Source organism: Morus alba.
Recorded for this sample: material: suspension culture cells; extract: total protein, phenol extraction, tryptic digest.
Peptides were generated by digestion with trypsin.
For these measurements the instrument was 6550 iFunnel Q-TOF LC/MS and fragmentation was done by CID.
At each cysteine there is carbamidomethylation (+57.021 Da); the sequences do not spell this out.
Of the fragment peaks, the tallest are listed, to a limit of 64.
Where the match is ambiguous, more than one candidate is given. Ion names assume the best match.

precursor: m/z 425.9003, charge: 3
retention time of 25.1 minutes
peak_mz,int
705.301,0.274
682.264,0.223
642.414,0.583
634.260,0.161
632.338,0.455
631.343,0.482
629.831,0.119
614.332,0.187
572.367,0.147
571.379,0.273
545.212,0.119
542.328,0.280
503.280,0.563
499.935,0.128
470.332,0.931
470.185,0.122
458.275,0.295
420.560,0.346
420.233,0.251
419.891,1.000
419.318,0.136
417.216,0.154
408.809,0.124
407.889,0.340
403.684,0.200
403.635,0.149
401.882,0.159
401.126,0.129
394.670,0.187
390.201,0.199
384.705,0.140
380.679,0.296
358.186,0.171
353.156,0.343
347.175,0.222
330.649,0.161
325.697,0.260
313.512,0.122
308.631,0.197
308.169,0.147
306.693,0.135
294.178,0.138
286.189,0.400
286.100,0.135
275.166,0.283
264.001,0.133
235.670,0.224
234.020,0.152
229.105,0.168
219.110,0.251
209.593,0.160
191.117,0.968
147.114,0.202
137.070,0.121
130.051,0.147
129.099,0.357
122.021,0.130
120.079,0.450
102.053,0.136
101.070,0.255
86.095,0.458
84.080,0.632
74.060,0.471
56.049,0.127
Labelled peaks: {"147.114": "y1+ +K", "74.060": "y1++", "470.332": "y4+ +PLL", "235.670": "y4++", "571.379": "y5+ +T", "286.189": "y5++", "642.414": "y6+ +A", "634.260": "b6+", "705.301": "b7+ +A", "353.156": "b7++", "403.684": "b8++ +T", "308.631": "b6-H2O++", "394.670": "b8-H2O++", "419.891": "precursor-H2O+++", "84.080": "immonium K-NH3", "86.095": "immonium L/I"}
Matches:
1. SKDSSEATPLLK, highly likely, 85%
Modifications: none
Elemental formula: C54H94N14O21
Calculated monoisotopic mass: 1274.6718 Da
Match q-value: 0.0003
Protein: Mitochondrial pyruvate carrier (L484_012453, W9R8X9)
Protein positions: 307-318
Neutral mass: 1274.679 Da